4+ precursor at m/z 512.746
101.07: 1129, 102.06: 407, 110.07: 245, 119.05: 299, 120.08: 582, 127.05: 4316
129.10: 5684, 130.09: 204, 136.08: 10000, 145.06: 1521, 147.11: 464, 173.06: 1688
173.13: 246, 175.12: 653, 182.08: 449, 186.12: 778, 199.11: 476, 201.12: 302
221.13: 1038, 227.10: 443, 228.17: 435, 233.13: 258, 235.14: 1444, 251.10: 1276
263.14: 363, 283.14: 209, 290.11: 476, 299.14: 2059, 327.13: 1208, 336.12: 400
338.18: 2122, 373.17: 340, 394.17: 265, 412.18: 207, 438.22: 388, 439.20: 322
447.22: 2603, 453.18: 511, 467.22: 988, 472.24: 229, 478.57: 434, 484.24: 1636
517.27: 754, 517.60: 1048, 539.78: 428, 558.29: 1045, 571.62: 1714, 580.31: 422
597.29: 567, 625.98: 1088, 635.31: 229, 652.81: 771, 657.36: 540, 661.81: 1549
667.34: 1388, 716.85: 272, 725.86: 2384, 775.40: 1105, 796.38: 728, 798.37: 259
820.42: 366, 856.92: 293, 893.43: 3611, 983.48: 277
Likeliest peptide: GDYYVKEDGKPESLEYR (very high)
Modifications: none | Elemental formula: C91H134N22O32 | Calculated monoisotopic mass: 2046.9535 Da | Explained intensity: 70% | Bond coverage: 14 of 16 | Source protein: inorganic diphosphatase (AXG93_2210s1200, A0A176VZA4) | Position in protein: 512-528 | Measured neutral mass: 2046.955 Da | Order not shown by the fragments: G1-D2, G9-K10
Annotated peaks:
  102.06 E immonium
  136.08 Y immonium
  145.06 a2
  173.06 b2
  173.13 internal SL-CO
  175.12 y1
  186.12 internal GK
  199.11 internal PE-CO
  201.12 internal SL
  227.10 internal PE
  228.17 internal VK
  235.14 internal YV-CO
  263.14 internal YV
  299.14 internal YY-CO
  327.13 internal YY
  336.12 b3
  338.18 y2
  373.17 internal KED
  438.22 y7-H2O²⁺
  447.22 y7²⁺
  467.22 y3
  472.24 internal VKED
  484.24 y12³⁺
  517.27 y13³⁺
  517.60 y13³⁺ 13C
  539.78 y9²⁺
  571.62 y14³⁺
  580.31 y4
  597.29 y10²⁺
  625.98 y15³⁺
  652.81 y11-H2O²⁺
  661.81 y11²⁺
  667.34 y5
  716.85 y12-H2O²⁺
  725.86 y12²⁺
  775.40 y13²⁺
  796.38 y6
  856.92 y14²⁺
  893.43 y7

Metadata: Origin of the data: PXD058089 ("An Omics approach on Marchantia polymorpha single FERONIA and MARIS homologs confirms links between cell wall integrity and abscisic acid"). Taxon: Marchantia polymorpha. The sample: run type: fraction series; material: thallus with rhizoids; pooled conditions: Tak-1, Tak-2, Mpfer-1, Mpmri-1; extract: strong cation exchange fractionation; fraction: SCX fraction 8. For digestion, trypsin was used. These are HCD spectra acquired on Q Exactive Plus.